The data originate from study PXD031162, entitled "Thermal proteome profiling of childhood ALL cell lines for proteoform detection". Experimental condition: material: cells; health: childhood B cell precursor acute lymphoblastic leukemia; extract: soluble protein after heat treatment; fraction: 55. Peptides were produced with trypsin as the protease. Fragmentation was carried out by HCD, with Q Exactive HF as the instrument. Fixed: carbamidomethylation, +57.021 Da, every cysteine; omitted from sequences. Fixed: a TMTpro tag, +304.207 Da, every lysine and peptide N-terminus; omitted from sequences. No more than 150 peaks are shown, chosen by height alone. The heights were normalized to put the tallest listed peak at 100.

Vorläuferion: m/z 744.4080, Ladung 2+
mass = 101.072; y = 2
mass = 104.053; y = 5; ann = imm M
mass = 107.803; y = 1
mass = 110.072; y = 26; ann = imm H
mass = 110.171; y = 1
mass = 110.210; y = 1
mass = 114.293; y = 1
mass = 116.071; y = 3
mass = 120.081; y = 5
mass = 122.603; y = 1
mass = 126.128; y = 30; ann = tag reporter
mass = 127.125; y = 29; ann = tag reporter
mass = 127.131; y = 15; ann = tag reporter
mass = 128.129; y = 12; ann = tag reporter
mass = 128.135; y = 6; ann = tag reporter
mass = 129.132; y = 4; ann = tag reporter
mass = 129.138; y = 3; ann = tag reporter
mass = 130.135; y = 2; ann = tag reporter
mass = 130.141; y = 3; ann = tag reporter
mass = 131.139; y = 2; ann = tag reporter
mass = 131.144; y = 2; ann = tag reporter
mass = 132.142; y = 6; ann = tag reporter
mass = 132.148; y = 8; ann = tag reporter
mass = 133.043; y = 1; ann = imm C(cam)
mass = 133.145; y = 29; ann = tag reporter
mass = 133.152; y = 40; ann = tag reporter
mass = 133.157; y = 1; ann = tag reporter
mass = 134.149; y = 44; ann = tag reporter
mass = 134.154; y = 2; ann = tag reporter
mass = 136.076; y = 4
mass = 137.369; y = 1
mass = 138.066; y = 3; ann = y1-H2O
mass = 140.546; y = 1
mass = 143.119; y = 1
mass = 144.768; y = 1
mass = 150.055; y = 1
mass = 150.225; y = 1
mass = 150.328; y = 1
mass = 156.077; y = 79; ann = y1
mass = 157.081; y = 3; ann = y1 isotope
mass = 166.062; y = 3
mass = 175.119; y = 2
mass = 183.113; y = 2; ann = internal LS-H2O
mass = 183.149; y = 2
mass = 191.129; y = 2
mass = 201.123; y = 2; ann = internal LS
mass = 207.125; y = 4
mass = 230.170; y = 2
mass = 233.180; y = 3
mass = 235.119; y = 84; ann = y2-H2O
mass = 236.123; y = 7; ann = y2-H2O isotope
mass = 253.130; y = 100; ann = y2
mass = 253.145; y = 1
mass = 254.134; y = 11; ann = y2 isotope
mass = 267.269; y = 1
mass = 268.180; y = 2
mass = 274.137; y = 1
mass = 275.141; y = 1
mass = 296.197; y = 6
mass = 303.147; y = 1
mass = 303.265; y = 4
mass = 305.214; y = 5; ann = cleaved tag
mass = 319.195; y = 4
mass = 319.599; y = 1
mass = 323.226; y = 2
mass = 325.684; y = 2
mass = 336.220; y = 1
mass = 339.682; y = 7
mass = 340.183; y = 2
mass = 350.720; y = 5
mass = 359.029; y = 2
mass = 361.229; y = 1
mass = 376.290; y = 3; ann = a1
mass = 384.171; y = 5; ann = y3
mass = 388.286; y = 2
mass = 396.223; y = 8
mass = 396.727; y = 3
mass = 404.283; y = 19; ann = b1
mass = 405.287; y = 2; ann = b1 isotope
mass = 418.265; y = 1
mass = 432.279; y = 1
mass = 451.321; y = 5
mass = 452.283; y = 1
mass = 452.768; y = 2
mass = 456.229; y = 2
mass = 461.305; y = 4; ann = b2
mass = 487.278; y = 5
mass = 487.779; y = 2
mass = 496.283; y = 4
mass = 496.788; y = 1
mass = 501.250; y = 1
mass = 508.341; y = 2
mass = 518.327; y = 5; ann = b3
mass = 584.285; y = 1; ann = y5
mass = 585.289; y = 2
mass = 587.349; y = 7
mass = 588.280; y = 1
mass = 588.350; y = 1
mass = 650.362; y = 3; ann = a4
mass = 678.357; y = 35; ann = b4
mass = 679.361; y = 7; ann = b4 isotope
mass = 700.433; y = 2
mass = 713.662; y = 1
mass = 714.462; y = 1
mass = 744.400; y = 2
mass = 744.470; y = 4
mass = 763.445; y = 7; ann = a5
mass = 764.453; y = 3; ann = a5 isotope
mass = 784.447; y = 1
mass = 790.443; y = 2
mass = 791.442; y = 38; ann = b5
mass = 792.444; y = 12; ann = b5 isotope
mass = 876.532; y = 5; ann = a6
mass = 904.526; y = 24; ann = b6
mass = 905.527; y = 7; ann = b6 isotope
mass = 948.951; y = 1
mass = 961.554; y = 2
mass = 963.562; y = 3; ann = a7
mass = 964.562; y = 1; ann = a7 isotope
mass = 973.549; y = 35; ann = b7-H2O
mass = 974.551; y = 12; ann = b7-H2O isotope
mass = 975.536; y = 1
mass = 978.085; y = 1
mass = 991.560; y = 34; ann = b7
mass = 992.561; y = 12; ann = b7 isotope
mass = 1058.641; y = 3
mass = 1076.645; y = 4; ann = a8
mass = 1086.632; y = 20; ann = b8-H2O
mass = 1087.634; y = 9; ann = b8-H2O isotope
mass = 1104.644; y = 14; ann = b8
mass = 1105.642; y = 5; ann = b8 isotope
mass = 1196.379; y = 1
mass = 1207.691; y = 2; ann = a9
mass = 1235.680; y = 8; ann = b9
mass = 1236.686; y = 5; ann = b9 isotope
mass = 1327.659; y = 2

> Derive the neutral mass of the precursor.
Subtract 1.00728 from the m/z and multiply the result by 2: 1486.801 Da.

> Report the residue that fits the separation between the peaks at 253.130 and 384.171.
Subtraction gives 131.041, which matches the residue mass of methionine (M) (131.040).

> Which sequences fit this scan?
VGGCLLSLMPH, probability 0.99

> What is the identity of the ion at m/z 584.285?
m/z 584.285 is y5: the last 5 residues (SLMPH), charge 1+.

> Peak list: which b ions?
b1, b2, b3, b4, b5, b6, b7, b8 and b9.